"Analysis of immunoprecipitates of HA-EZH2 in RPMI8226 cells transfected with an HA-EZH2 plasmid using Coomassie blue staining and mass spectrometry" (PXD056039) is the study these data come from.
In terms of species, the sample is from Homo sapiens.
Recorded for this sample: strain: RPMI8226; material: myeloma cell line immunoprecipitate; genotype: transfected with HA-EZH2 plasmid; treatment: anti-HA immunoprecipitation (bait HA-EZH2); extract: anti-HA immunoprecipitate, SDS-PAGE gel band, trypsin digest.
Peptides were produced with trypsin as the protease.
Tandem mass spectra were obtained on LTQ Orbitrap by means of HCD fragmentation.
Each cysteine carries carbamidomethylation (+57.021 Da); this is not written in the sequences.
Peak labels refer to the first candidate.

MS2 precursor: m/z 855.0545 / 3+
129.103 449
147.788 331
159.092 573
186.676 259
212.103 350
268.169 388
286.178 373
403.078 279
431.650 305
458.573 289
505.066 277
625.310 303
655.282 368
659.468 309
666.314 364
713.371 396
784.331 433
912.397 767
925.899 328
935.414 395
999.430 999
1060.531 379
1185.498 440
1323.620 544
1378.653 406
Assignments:
m/z 655.282: y5
m/z 784.331: y6
m/z 912.397: y8
m/z 999.430: y9
m/z 1185.498: y10
m/z 925.899: y16^2
m/z 713.371: b6
m/z 625.310: b11^2
m/z 1378.653: b12
m/z 212.103: internal-PN
m/z 159.092: immonium W
Leading candidate: MKPNIEPPENVEWSGAEAS(fo)M(ox)FR [outside chance, 35%]
Measured neutral mass: 2562.142 Da